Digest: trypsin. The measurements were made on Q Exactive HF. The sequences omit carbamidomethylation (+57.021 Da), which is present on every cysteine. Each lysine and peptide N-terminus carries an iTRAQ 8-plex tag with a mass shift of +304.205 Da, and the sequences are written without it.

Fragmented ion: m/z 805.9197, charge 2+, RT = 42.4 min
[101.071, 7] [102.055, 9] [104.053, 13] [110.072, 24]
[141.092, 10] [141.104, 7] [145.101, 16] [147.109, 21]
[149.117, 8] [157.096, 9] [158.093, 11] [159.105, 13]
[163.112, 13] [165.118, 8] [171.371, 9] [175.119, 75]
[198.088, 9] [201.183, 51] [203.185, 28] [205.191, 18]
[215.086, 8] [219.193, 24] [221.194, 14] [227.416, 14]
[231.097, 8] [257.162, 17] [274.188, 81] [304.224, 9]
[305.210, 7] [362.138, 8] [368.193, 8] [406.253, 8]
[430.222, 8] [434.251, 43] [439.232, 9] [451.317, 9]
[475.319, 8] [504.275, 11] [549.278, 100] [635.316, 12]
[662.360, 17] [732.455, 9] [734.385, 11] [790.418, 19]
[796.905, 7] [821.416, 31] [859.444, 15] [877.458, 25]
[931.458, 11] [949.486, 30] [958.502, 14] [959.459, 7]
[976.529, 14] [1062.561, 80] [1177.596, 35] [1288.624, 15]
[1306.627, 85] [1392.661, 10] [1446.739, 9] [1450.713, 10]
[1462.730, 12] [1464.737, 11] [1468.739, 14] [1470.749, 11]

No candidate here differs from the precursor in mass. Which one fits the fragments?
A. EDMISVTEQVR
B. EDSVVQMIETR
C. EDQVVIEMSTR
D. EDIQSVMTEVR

D, i.e. EDIQSVMTEVR.

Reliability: high, 99%
Peak identities: 549.28 b2; 274.19 y2; 1062.56 y9; 175.12 y1; 434.25 b1; 1177.60 y10; 821.42 y7; 949.49 y8; 877.46 b5; 790.42 b4; 257.16 y2-NH3; 662.36 b3; 859.44 b5-H2O; 976.53 b6; 958.50 b6-H2O; 104.05 imm. M; 635.32 y5; 158.09 y1-NH3; 931.46 y8-H2O; 504.28 y4; 734.39 y6; 102.06 imm. E; 231.10 internal TE; 362.14 internal MTE; 406.25 a1; 796.91 prec-H2O^2; 305.21 whole tag; 101.07 imm. Q